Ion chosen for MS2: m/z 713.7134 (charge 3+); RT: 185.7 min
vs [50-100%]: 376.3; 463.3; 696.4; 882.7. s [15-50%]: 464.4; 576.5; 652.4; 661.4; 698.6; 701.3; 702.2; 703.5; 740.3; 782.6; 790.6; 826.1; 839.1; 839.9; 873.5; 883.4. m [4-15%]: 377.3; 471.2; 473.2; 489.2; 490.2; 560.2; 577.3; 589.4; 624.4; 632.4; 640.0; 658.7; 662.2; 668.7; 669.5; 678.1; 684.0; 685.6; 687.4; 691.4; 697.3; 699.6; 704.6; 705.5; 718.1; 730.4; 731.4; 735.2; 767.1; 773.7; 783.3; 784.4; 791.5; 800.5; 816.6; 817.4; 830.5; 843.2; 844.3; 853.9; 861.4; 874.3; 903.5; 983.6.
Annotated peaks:
376.3,y1 +K(tmt)
463.3,y2 +S
576.5,y3 +L
705.5,y4 +E
640.0,y9^2
696.4,y10^2 +I
740.3,y11^2 +S
790.6,y12^2 +T
826.1,y13^2 +A
983.6,y16^2 +DSL
489.2,b4
560.2,b5 +A
861.4,b8 +TSI
661.4,b12^2
718.1,b13^2 +L
782.6,b14^2 +E
839.1,b15^2 +L
800.5,y5-H2O
471.2,b4-H2O
652.4,b12-H2O^2
873.5,b16-H2O^2 or y14-H2O^2
882.7,y14^2 or b16^2
377.3,y1 13C
464.4,y2 13C
577.3,y3 13C
Candidate: (ac)-MDSLATSINQFALELSK(tmt)
Conf.: 0.99
Mods: acetylation on the N-terminus and a TMT 6/10/11-plex tag on K17
Chemical formula: C91[13C]4H156N21[15N]O31S
Theoretical neutral mass: 2138.1132 Da
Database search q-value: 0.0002
Protein's organism: Homo sapiens
Residues the ladder does not order: D2-L4, N9-A12

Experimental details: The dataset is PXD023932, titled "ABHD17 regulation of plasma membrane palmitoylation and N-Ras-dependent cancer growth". The specimen is from Homo sapiens. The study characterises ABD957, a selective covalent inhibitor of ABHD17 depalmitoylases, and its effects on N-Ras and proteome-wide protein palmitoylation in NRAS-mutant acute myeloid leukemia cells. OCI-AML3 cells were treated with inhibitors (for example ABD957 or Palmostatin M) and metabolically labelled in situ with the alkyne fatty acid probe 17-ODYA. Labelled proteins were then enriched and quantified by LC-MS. Protease for the digest: trypsin. Fragment ions were generated by CID. Fragment masses are of low resolution, good to about 0.5 m/z.